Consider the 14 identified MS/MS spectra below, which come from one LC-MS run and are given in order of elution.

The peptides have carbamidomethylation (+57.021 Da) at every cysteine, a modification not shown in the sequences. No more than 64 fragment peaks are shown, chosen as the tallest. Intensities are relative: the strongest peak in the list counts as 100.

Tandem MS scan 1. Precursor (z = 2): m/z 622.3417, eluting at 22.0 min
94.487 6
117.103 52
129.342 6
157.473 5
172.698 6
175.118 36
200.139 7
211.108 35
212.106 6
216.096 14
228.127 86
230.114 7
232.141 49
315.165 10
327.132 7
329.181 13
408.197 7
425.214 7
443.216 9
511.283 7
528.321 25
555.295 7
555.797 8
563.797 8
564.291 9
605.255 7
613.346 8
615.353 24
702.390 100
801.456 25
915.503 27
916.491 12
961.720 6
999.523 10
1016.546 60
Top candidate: VQTNVSSPQKR
Match probability: 99%
Could also be: none close
Cleavages seen: 7 of 10; Species: Streptococcus pneumoniae; Precursor neutral mass: 1242.669 Da
Fragment matches: 175.118 y1, 200.139 a2, 211.108 b2-17, 216.096 int TN, 230.114 int QT, 315.165 int TNV, 329.181 b3, 425.214 b4-18, 528.321 y4, 563.797 y10-18^2, 564.291 y10-17^2, 613.346 precursor-18^2, 615.353 y5, 702.390 y6, 801.456 y7, 915.503 y8, 999.523 y9-17, 1016.546 y9

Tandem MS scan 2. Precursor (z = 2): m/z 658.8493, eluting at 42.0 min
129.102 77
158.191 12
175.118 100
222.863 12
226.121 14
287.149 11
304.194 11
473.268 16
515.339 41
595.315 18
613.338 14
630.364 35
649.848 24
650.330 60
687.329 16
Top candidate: KNESLDDALRR
Match probability: 90%
Could also be: none close
Cleavages seen: 3 of 10; Species: Streptococcus pneumoniae; Precursor neutral mass: 1315.684 Da
Fragment matches: 175.118 y1, 226.121 b2-17, 515.339 y4, 613.338 y5-17, 630.364 y5, 649.848 precursor-18^2, 650.330 precursor-17^2, 687.329 b6

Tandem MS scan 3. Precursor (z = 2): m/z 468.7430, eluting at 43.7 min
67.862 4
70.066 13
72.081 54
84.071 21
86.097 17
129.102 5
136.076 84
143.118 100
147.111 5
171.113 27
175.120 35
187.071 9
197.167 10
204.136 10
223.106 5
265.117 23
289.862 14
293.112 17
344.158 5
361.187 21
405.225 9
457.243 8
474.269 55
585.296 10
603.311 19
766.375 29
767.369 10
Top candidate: AVYELGER
Match probability: 99%
Could also be: none close
Cleavages seen: 5 of 7; Species: Streptococcus pneumoniae; Precursor neutral mass: 935.471 Da
Fragment matches: 72.081 imm. V, 86.097 imm. L/I, 136.076 imm. Y, 143.118 a2, 171.113 b2, 175.120 y1, 187.071 int GE, 265.117 int YE-28, 293.112 int YE, 344.158 y3-17, 361.187 y3, 457.243 y4-17, 474.269 y4, 585.296 y5-18, 603.311 y5, 766.375 y6

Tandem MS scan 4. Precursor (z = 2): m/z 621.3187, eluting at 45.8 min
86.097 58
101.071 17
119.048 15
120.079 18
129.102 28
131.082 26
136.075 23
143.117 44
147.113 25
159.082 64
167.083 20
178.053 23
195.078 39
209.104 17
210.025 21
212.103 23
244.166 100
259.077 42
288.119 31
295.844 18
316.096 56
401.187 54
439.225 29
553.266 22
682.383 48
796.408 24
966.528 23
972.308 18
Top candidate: QM[Oxidation]GINPNNLPK
Match probability: 90%
Could also be: none close
Cleavages seen: 4 of 10; Species: Streptococcus pneumoniae; Precursor neutral mass: 1240.623 Da
Fragment matches: 86.097 imm. L/I, 101.071 a1, 129.102 y1-18, 147.113 y1, 212.103 b2-64, 244.166 y2, 259.077 b2-17, 316.096 b3-17, 682.383 y6, 966.528 y9

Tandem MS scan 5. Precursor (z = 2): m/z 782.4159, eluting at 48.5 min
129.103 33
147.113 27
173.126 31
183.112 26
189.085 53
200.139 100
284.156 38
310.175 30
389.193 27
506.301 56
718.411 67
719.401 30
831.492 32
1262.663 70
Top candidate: TSISSEQISENLKK
Match probability: 90%
Could also be: none close
Cleavages seen: 5 of 13; Species: Streptococcus pneumoniae; Precursor neutral mass: 1562.817 Da
Fragment matches: 129.103 y1-18, 147.113 y1, 189.085 b2, 284.156 b3-18, 718.411 y6, 831.492 y7, 1262.663 y11

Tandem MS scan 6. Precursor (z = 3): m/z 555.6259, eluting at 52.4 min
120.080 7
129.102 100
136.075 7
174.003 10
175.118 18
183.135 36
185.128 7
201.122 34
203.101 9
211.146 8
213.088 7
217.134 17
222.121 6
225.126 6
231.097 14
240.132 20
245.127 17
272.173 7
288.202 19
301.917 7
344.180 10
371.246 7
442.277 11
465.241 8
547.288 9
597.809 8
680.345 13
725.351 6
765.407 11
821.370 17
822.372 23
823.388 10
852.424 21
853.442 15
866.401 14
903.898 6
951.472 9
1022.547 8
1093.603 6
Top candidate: EVTELAAVSGHEAPVR
Match probability: 90%
Could also be: none close
Cleavages seen: 7 of 15; Species: Streptococcus pneumoniae; Precursor neutral mass: 1663.856 Da
Fragment matches: 175.118 y1, 201.122 a2, 344.180 int TEL, 371.246 y3, 442.277 y4, 547.288 y11^2, 765.407 y7, 852.424 y8, 1022.547 y10

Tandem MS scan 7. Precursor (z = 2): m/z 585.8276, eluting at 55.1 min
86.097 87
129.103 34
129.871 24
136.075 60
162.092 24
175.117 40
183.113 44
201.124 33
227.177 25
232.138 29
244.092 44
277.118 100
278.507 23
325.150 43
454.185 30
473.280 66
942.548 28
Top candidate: EVNELILQGR
Match probability: 90%
Could also be: none close
Cleavages seen: 4 of 9; Species: Streptococcus pneumoniae; Precursor neutral mass: 1169.641 Da
Fragment matches: 86.097 imm. L/I, 175.117 y1, 201.124 a2, 227.177 int LI, 232.138 y2, 244.092 int NE, 325.150 b3-18, 454.185 b4-18, 473.280 y4, 942.548 y8

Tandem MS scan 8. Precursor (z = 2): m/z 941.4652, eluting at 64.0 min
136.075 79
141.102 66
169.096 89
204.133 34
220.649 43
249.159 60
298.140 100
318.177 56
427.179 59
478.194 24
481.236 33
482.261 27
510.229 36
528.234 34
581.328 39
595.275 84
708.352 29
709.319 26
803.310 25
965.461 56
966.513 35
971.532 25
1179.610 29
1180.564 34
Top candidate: IYPAEETIEQINYNGK
Match probability: 90%
Could also be: none close
Cleavages seen: 7 of 15; Species: Streptococcus pneumoniae; Precursor neutral mass: 1880.916 Da
Fragment matches: 136.075 imm. Y, 204.133 y2, 249.159 a2, 298.140 int PAE, 318.177 y3, 427.179 int PAEE, 481.236 y4, 595.275 y5, 708.352 y6, 965.461 y8, 1179.610 y10

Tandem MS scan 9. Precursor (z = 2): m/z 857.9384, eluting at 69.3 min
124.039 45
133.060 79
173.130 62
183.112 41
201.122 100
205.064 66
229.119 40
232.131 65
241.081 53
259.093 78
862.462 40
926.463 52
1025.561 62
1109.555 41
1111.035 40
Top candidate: GM[Oxidation]ITAVSHLVTVEEVN
Match probability: 90%
Could also be: none close
Cleavages seen: 5 of 15; Species: Streptococcus pneumoniae; Precursor neutral mass: 1713.862 Da
Fragment matches: 133.060 y1, 173.130 int VT-28, 183.112 int VT-18, 201.122 int VT, 205.064 b2, 229.119 int VE, 232.131 y2, 241.081 int EE-18, 259.093 int EE, 926.463 b9, 1025.561 b10, 1109.555 y10-17

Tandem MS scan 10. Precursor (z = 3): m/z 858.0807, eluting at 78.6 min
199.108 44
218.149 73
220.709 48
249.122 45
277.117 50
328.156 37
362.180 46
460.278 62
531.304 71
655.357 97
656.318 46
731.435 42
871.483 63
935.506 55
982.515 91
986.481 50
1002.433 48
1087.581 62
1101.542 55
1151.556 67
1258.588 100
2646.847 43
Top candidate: KFHELPTEFEYTDGM[Oxidation]TVAEIAK
Match probability: 90%
Could also be: none close
Cleavages seen: 8 of 21; Species: Streptococcus pneumoniae; Precursor neutral mass: 2571.220 Da
Fragment matches: 199.108 int PT, 218.149 y2, 249.122 int EF-28, 277.117 int EF, 460.278 y4, 531.304 y5, 655.357 b5, 731.435 y7, 871.483 y9-64, 982.515 b8, 1151.556 y11, 1258.588 b10

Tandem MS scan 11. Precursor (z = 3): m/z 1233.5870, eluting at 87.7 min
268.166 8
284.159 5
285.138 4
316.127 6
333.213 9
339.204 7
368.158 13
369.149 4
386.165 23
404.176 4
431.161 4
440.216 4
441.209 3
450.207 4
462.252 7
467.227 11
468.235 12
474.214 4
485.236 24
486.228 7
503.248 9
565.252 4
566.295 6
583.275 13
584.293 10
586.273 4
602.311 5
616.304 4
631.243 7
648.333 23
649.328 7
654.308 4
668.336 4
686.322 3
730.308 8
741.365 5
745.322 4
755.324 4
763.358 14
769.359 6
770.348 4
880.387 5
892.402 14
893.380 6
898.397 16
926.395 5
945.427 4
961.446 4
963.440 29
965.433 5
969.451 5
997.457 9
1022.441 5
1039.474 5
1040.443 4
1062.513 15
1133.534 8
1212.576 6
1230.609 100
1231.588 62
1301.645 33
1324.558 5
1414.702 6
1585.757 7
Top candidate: NSTTVVTSNGIDGLFTNDNYGNLAPAVAEDWEVSK
Match probability: 90%
Could also be: none close
Cleavages seen: 16 of 34; Species: Streptococcus pneumoniae; Precursor neutral mass: 3697.739 Da
Fragment matches: 268.166 int PAV, 316.127 int WE, 333.213 y3, 339.204 int APAV, 386.165 b4-18, 404.176 b4, 462.252 y4, 485.236 b5-18, 486.228 b5-17, 503.248 b5, 584.293 b6-18, 602.311 b6, 648.333 y5, 686.322 b7-17, 763.358 y6, 892.402 y7, 945.427 y8-18, 961.446 b10, 963.440 y8, 1062.513 y9, 1133.534 y10, 1212.576 y11-18, 1230.609 y11, 1301.645 y12, 1414.702 y13, 1585.757 y15

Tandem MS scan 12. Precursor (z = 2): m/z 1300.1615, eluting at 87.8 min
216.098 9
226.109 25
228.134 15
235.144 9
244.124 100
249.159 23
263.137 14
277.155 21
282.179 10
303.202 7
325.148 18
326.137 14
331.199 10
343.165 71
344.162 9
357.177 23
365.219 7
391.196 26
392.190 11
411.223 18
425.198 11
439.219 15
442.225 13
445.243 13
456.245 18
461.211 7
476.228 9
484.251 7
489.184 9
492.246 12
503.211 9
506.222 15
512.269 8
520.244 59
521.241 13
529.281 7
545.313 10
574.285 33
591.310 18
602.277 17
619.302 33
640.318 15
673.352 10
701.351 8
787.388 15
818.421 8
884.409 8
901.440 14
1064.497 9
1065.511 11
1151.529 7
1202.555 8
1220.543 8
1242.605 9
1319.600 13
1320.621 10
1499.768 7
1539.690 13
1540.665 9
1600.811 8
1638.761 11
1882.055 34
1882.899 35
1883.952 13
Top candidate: YLNEVVPALTEQFNYSSVMAVPK
Match probability: 90%
Could also be: none close
Cleavages seen: 6 of 22; Species: Streptococcus pneumoniae; Precursor neutral mass: 2598.308 Da
Fragment matches: 249.159 a2, 277.155 b2, 282.179 int PAL, 357.177 int LNE, 391.196 b3, 456.245 int LNEV, 492.246 a4, 503.211 b4-17, 506.222 int TEQF, 512.269 int PALTE, 520.244 b4, 545.313 y5, 591.310 a5, 602.277 b5-17, 619.302 b5, 701.351 b6-17, 1242.605 y11, 1600.811 b14-18

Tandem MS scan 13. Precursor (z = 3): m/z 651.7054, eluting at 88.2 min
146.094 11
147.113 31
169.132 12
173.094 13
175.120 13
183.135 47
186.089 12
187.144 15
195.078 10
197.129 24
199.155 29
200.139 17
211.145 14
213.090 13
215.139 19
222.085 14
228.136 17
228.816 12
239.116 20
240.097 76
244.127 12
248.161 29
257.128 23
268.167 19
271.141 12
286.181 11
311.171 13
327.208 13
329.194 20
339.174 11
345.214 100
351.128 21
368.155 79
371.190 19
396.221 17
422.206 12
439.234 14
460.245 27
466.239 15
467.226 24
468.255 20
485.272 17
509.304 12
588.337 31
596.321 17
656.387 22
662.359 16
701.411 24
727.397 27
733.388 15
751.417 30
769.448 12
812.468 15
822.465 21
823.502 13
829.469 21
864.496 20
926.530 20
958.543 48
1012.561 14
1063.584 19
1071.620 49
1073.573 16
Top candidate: QQQVLTAILEQIKDPTK
Match probability: 99%
Could also be: none close
Cleavages seen: 9 of 16; Species: Streptococcus pneumoniae; Precursor neutral mass: 1952.094 Da
Fragment matches: 147.113 y1, 173.094 int TA, 187.144 int LT-28, 197.129 int LT-18, 200.139 int QV-28, 213.090 int DP, 215.139 int LT, 228.136 int QV, 239.116 b2-18, 240.097 b2-17, 248.161 y2, 257.128 b2, 327.208 y3-18, 345.214 y3, 368.155 b3-17, 460.245 y4, 466.239 b4-18, 467.226 b4-17, 485.272 int QIKD, 588.337 y5, 701.411 y6, 751.417 b7-18, 829.469 y7, 864.496 b8-18, 1071.620 y9

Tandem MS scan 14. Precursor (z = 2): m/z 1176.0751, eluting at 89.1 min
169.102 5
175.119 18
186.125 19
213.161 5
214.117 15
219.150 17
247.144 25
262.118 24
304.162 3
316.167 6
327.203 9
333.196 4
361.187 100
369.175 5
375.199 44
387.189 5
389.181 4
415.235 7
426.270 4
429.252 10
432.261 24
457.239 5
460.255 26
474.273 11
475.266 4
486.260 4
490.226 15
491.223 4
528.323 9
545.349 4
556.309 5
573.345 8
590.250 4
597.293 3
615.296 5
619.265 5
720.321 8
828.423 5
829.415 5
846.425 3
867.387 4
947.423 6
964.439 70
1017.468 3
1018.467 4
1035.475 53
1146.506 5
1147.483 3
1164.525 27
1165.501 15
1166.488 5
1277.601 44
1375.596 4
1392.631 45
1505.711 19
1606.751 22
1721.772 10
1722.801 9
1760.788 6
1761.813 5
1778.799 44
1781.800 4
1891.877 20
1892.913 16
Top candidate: VFNVLGDTIDLEAPFTEDAER
Match probability: 99%
Could also be: none close
Cleavages seen: 19 of 20; Species: Streptococcus pneumoniae; Precursor neutral mass: 2350.136 Da
Fragment matches: 175.119 y1, 186.125 int NV-28, 213.161 int VL, 214.117 int NV, 219.150 a2, 247.144 b2, 262.118 int FN, 304.162 y2, 316.167 int APF, 327.203 int NVL, 333.196 a3, 361.187 b3, 375.199 y3, 387.189 int LGDT, 432.261 a4, 460.255 b4, 474.273 int FNVL, 490.226 y4, 545.349 a5, 556.309 b5-17, 573.345 b5, 619.265 y5, 720.321 y6, 828.423 b8-18, 829.415 b8-17, 846.425 b8, 867.387 y7, 947.423 y8-17, 964.439 y8, 1017.468 y9-18, 1035.475 y9, 1146.506 y10-18, 1147.483 y10-17, 1164.525 y10, 1277.601 y11, 1375.596 y12-17, 1392.631 y12, 1505.711 y13, 1606.751 y14, 1721.772 y15, 1760.788 y16-18, 1778.799 y16, 1891.877 y17

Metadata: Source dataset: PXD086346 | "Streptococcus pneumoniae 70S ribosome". Sample species: Streptococcus pneumoniae TIGR4. The study checks for ribosomal protein bL27 and its N-terminal processing in purified 70S ribosomes of Streptococcus pneumoniae. Ribosomes from wild-type TIGR4 are compared with those from a TIGR4 mutant lacking the Prp protease, one run each. Sample conditions: strain: TIGR4; material: purified 70S ribosome; extract: in-gel trypsin digest, three gel slices. Protein cleavage by trypsin. Data were collected on Q Exactive HF.